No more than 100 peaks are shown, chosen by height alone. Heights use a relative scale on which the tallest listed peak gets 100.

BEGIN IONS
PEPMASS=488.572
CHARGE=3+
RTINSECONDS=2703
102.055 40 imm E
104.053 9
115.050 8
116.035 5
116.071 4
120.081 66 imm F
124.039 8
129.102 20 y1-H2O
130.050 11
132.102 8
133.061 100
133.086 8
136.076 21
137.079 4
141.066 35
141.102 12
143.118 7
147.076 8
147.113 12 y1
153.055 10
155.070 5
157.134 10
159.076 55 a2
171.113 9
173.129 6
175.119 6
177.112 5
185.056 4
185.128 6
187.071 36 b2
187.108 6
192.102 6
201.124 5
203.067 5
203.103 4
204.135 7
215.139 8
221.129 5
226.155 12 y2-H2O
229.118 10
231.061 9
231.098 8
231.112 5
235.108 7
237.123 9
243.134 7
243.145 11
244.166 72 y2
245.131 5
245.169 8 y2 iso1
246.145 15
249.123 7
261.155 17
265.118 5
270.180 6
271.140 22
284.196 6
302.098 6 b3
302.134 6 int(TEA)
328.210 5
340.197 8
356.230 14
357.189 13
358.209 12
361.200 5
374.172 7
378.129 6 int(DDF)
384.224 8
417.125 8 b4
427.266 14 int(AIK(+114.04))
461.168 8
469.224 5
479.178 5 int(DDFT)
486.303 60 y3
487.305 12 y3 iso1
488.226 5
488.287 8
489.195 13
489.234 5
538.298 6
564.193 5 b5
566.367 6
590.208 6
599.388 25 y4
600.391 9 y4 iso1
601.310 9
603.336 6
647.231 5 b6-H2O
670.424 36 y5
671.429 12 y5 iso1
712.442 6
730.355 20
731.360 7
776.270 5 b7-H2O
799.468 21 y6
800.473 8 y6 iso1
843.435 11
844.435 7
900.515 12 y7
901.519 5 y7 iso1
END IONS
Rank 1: GEDDFTEAIK(+114.04)PK
Est. probability: 99%
Could also be: none
Chemical formula: C63H98N16O24 | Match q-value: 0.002 | Protein match: BSD domain-containing protein (CELE_Y97E10AR.6, Q965R9) | Residues: 170-181 | Organism: Caenorhabditis elegans | Termini: one end was not made by the enzyme | Stretches of unproven order: G1-E2

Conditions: The biological material was derived from Caenorhabditis elegans. Conditions of this sample: material: whole worms; genotype: wild type; time: day 5 of adulthood; extract: diGly (K-ε-GG) peptide enrichment; treatment: rpn-6 RNAi. Digestion: trypsin. Setup: Q Exactive HF, HCD.